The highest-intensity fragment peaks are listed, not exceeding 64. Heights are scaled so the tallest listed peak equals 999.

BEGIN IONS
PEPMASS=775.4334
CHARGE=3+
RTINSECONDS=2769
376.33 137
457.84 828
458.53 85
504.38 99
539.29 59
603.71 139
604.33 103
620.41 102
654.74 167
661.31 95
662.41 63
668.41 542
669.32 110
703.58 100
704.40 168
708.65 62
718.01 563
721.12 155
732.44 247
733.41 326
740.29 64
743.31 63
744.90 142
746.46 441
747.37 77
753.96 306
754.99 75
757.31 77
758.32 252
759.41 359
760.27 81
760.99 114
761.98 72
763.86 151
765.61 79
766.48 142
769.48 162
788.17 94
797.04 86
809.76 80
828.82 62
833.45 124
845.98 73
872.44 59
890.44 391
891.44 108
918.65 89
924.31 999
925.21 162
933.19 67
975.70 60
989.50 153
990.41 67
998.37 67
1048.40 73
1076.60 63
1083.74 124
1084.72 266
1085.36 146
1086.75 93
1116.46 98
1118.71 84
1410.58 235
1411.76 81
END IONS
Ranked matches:
1. [TMT6plex]-VK[TMT6plex]LDYEEVGTC[Nethylmaleimide]QK[TMT6plex] (99%)
Formula: C95[13C]12H173N20[15N]3O31S
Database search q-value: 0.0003
Observed mass: 2323.278 Da
Fragment assignments:
- b4++, 457.84
- b8++, 718.01
- b7++, 668.41
- b9++, 746.46
- y5, 890.44
- y3, 732.44
- y9, 1410.58
- p-H2O+++, 769.48
- y6, 989.50
- b6++, 603.71
- y1, 376.33
- y4, 833.45
- y5 isotope, 891.44
- y2, 504.38
- b10-H2O++, 788.17
- b10++, 797.04
- y7, 1118.71
- y9 isotope, 1411.76
- y12++, 998.37
- y6 isotope, 990.41
- y5-H2O, 872.44
- b5++, 539.29

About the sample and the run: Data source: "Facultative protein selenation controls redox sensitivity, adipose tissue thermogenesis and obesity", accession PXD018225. The sample was sourced from Mus musculus. Proteins were proteolysed with trypsin. MS/MS on LTQ Orbitrap Velos, fragmentation by CID. Fragments were measured at unit resolution, so match them within 0.5 m/z.